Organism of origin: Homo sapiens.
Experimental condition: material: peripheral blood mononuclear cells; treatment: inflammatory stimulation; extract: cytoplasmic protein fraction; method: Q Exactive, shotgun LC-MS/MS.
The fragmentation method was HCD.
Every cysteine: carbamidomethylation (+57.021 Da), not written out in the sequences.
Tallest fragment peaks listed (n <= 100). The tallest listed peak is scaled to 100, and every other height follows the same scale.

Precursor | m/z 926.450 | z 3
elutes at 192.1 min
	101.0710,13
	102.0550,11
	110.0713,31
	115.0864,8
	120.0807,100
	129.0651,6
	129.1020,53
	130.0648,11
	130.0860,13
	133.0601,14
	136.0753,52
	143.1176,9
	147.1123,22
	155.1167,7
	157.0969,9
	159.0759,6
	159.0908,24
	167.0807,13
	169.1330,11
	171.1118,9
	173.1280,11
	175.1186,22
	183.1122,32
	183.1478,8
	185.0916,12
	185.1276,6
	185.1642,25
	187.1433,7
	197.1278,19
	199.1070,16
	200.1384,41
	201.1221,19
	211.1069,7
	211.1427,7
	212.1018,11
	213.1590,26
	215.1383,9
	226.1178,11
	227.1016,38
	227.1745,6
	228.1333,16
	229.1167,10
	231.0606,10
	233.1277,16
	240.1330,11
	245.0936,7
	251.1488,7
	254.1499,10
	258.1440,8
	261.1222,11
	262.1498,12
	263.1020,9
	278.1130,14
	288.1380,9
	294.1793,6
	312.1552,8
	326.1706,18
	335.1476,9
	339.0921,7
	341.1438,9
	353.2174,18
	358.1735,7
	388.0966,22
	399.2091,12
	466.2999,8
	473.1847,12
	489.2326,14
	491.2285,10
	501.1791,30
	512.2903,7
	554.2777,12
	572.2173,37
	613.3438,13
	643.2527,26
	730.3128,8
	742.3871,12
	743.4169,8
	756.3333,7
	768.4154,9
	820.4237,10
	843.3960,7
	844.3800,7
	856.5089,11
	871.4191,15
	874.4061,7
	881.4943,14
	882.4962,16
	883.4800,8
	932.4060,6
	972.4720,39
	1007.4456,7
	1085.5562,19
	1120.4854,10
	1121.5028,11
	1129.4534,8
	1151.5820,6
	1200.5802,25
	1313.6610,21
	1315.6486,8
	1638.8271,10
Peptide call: QVFDNGSIYNPEVLDITEETLHSR as its M+1 isotope
Match probability: 60%
Other contenders: QVFDNGSIYN(deam)PEVLDITEETLHSR, probability 25%
Protein match: Large ribosomal subunit protein uL10 (RPLP0, P05388) | Species: Homo sapiens
Peak labels (top candidate):
175.1186	y1
262.1498	y2
399.2091	y3
512.2903	y4
613.3438	y5
742.3871	y6
871.4191	y7
972.4720	y8
1085.5562	y9
1200.5802	y10
1313.6610	y11
1638.8271	y14
228.1333	b2
1315.6486	y23-H2O++
211.1069	b2-NH3
358.1735	b3-NH3
730.3128	b7-H2O
843.3960	b8-H2O
844.3800	b8-NH3
1007.4456	b9-NH3
101.0710	a1
200.1384	a2
240.1330	internal GSI-H2O
258.1440	internal GSI
326.1706	internal PEV
341.1438	internal NPE
554.2777	internal PEVLD
102.0550	E immonium
110.0713	H immonium
120.0807	F immonium
136.0753	Y immonium